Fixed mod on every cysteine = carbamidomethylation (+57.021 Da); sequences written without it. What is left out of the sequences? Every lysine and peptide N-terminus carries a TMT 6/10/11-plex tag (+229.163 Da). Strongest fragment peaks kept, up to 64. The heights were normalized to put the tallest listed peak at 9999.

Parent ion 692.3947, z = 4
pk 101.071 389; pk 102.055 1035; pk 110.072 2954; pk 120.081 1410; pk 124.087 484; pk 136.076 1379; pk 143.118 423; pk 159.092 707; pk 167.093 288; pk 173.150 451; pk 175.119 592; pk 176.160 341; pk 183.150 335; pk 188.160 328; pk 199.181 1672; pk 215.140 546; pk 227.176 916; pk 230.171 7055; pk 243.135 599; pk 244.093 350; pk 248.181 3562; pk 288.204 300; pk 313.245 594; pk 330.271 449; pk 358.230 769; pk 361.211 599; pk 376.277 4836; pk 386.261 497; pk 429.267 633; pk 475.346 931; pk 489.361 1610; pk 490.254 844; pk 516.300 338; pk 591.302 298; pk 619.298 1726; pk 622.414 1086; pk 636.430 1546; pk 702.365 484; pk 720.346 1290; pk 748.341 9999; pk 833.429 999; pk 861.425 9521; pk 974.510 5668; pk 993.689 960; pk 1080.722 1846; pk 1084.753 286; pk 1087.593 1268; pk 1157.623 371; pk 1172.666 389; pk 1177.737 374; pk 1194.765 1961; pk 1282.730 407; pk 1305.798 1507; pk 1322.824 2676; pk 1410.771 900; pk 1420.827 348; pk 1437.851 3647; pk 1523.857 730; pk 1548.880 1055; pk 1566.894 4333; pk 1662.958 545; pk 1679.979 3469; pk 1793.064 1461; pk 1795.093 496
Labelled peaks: 376.277 y1 +K; 489.361 y2 +I; 636.430 y3 +F; 993.689 y4 +K; 1080.722 y5 +S; 1194.765 y6 +N; 1322.824 y7 +Q; 1437.851 y8 +D; 1566.894 y9 +E; 1679.979 y10 +L; 1793.064 y11 +L; 361.211 b1 +M; 490.254 b2 +E; 619.298 b3 +E; 748.341 b4 +E; 861.425 b5 +I; 974.510 b6 +L; 1087.593 b7 +L; 1177.737 y6-NH3; 1305.798 y7-NH3; 1420.827 y8-NH3; 1548.880 y9-H2O; 1662.958 y10-NH3; 591.302 a3; 720.346 a4; 833.429 a5; 199.181 int IL-CO; 215.140 int EI-CO; 227.176 int IL; 243.135 int EI; 244.093 int DQ; 101.071 imm(Q); 102.055 imm(E); 120.081 imm(F); 230.171 tag ion
Matches:
1) MEEEILLLEDQNSKFIK (confident)
PTMs: only the fixed ones | Chemical formula: C116[13C]12H211N24[15N]3O37S | Calculated monoisotopic mass: 2765.5494 Da | Mass error: +0.1 ppm | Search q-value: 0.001 | Protein: Myosin-10 (MYH10, P35580) | Location: 983-999 | Protein's organism: Homo sapiens | Neutral mass: 2765.550 Da

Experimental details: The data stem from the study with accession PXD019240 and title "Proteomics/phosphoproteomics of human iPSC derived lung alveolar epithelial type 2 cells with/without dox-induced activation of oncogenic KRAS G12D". The material is from Homo sapiens. The sample: strain: iPSC line with NKX2-1 GFP and SFTPC tdTomato reporters; material: iPSC-derived alveolar epithelial type 2 cells; genotype: doxycycline-inducible KRAS G12D in AAVS1; extract: whole proteome; tmt mix: doxycycline vs vehicle. The protease here was trypsin. The experiment used Q Exactive HF-X as its mass spectrometer. Peaks come from MaxQuant's processed lists, in which most multiply charged fragments are given as 1+.